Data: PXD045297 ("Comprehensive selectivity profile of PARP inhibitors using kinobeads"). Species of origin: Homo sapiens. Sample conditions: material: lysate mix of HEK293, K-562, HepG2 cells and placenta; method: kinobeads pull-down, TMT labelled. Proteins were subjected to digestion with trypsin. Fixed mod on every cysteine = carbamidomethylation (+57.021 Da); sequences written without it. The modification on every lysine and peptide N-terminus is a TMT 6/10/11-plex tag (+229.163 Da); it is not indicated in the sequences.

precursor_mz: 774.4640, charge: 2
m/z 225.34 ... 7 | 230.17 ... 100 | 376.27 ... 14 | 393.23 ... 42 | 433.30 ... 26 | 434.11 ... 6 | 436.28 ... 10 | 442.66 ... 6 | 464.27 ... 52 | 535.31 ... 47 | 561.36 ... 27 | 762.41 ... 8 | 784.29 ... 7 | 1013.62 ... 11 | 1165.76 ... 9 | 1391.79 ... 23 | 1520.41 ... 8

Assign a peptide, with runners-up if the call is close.
YAAPELIQGK (prob. 99%)

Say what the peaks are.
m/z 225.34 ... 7 ? | 230.17 ... 100 tag ion | 376.27 ... 14 y1 | 393.23 ... 42 b1 | 433.30 ... 26 y2 | 434.11 ... 6 ? | 436.28 ... 10 a2 | 442.66 ... 6 ? | 464.27 ... 52 b2 | 535.31 ... 47 b3 | 561.36 ... 27 y3 | 762.41 ... 8 ? | 784.29 ... 7 ? | 1013.62 ... 11 y7 | 1165.76 ... 9 ? | 1391.79 ... 23 ? | 1520.41 ... 8 ?

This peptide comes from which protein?
Maternal embryonic leucine zipper kinase (MELK, Q14680), residues 174 to 183.

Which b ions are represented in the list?
b1, b2 and b3.